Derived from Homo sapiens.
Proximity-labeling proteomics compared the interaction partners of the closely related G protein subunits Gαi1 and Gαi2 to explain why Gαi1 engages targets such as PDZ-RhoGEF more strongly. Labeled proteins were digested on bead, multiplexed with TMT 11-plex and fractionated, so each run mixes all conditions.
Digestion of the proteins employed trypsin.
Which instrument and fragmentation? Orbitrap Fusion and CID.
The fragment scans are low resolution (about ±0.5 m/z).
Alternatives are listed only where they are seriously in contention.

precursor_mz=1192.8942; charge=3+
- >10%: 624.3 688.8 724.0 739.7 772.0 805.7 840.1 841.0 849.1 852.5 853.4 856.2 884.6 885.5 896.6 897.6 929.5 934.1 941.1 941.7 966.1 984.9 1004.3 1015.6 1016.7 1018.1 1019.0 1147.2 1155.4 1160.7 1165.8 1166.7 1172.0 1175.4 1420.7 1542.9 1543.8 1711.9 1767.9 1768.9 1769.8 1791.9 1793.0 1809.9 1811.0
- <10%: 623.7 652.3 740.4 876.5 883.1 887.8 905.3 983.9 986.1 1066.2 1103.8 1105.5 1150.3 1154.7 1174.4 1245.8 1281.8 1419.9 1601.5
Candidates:
- (tmt)-NSM(ox)HVDMADEAYSIGPAPSQQSYLSM(ox)EK(tmt) | medium
- (tmt)-NSMHVDM(ox)ADEAYSIGPAPSQQSYLSM(ox)EK(tmt) | very low
Protein match: Methylcrotonoyl-CoA carboxylase subunit alpha, mitochondrial (MCCC1, Q96RQ3) | Protein positions: 85-112 | Species: Homo sapiens
What each peak is (top candidate):
652.3 y3
739.7 y4
852.5 y5
1015.6 y6
1542.9 y11
772.0 y11²⁺
856.2 y13²⁺
1767.9 y14
884.6 y14²⁺
941.1 y15²⁺
984.9 y16²⁺
1066.2 y17²⁺
929.5 b6
805.7 b12²⁺
849.1 b13²⁺
1809.9 b14
934.1 b15²⁺
1018.1 b17²⁺
1174.4 b20²⁺
1281.8 b22²⁺
1419.9 b24²⁺
1601.5 b27²⁺
1791.9 b14-H2O
896.6 b14-H2O²⁺
1016.7 y6 iso1
1543.8 y11 iso1
1768.9 y14 iso1
1793.0 b14-H2O iso1
1811.0 b14 iso1